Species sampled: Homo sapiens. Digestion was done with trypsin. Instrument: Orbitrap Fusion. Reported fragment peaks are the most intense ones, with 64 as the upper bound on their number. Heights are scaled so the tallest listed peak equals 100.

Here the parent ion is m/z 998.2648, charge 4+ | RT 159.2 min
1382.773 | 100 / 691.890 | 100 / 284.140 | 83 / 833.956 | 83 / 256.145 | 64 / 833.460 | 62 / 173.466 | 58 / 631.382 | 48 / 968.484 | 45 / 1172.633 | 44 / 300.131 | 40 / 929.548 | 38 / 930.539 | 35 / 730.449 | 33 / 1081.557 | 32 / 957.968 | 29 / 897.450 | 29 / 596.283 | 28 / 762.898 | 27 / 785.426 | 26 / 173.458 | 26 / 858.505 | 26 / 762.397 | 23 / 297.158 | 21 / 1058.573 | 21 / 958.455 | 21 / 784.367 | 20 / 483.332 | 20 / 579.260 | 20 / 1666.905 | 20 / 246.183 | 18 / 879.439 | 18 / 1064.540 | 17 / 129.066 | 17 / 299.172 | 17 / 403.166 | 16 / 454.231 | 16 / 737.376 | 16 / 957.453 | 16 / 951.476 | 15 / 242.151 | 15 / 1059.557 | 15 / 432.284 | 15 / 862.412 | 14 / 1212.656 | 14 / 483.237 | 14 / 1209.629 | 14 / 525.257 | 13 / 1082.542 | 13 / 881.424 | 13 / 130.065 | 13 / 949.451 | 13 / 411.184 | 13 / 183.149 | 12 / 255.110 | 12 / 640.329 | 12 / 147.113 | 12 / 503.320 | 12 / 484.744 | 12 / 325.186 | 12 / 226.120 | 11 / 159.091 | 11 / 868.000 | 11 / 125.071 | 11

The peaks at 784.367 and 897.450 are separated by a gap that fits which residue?
It works out to 113.083, which fits leucine or isoleucine (L/I) (residue mass 113.084).

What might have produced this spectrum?
GAGNPQASTLALQSNITQC[Carboxymethyl]LLGQPWPLNEAQVQASVVK
Assignment confidence: secure

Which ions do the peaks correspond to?
b2 129.07; y1 147.11; W immonium 159.09; int PQ 226.12; int LQ 242.15; y2 246.18; int PW-CO 256.15; int PW 284.14; int PQA 297.16; int LGQ 299.17; b4 300.13; int PLN 325.19; int QC[Carboxymethyl]L 403.17; y4 432.28; int PLNE 454.23; y5 503.32; b7-NH3 579.26; b7 596.28; y6 631.38; y13^2+ 691.89; y7 730.45; b9 784.37; y15^2+ 833.46; y15^2+ iso1 833.96; y8 858.51; b10-H2O 879.44; b10 897.45; y9 929.55; b11 968.48; b12-NH3 1064.54; b12 1081.56; y11 1172.63; b13 1209.63; y13 1382.77

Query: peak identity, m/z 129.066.
m/z 129.066 represents b2, namely the first 2 residues (GA), charge 1+.

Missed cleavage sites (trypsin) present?
Count: 0.

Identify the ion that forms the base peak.
Identity of m/z 1382.773: y13 - the last 13 residues (PLNEAQVQASVVK), charge 1+.

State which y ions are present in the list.
y1, y2, y4, y5, y6, y7, y8, y9, y11, y13 and y15.